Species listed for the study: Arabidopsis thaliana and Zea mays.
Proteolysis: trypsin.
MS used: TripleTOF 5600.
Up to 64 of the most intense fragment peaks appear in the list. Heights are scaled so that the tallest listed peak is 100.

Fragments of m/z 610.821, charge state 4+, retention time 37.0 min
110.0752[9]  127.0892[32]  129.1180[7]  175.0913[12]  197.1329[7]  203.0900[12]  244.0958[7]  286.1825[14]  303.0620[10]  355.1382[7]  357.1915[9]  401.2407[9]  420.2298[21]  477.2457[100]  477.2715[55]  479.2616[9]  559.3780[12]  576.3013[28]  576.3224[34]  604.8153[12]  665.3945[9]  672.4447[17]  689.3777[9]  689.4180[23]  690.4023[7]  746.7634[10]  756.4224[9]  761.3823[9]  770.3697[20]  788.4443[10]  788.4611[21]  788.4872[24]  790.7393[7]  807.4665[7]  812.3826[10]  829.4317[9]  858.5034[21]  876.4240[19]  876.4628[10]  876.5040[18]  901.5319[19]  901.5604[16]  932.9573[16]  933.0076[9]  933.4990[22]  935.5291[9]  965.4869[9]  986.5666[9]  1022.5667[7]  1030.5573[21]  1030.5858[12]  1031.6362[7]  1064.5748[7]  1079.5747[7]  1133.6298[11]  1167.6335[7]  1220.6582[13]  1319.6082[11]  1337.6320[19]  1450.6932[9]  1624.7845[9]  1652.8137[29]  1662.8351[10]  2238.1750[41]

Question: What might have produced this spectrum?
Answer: {"AMEDAGLEKSQIHEIVLVGGSTR": 0.99}

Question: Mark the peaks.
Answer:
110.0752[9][?]  127.0892[32][?]  129.1180[7][?]  175.0913[12][a2]  197.1329[7][?]  203.0900[12][b2]  244.0958[7][internal DAG]  286.1825[14][?]  303.0620[10][?]  355.1382[7][?]  357.1915[9][?]  401.2407[9][?]  420.2298[21][y4]  477.2457[100][y5]  477.2715[55][?]  479.2616[9][internal HEIV]  559.3780[12][?]  576.3013[28][y6]  576.3224[34][?]  604.8153[12][?]  665.3945[9][y19(3+)]  672.4447[17][?]  689.3777[9][y7]  689.4180[23][?]  690.4023[7][?]  746.7634[10][?]  756.4224[9][?]  761.3823[9][b14-18(2+)]  770.3697[20][b14(2+)]  788.4443[10][?]  788.4611[21][y8]  788.4872[24][?]  790.7393[7][?]  807.4665[7][?]  812.3826[10][?]  829.4317[9][?]  858.5034[21][?]  876.4240[19][b16(2+)]  876.4628[10][?]  876.5040[18][?]  901.5319[19][?]  901.5604[16][y9]  932.9573[16][b17(2+)]  933.0076[9][?]  933.4990[22][y17(2+)]  935.5291[9][?]  965.4869[9][?]  986.5666[9][?]  1022.5667[7][?]  1030.5573[21][b20-18(2+)]  1030.5858[12][y10]  1031.6362[7][?]  1064.5748[7][?]  1079.5747[7][?]  1133.6298[11][?]  1167.6335[7][y11]  1220.6582[13][?]  1319.6082[11][?]  1337.6320[19][?]  1450.6932[9][?]  1624.7845[9][a15]  1652.8137[29][b15]  1662.8351[10][?]  2238.1750[41][y21]

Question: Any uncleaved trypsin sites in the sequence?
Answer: 1, on the C-terminal side of K9.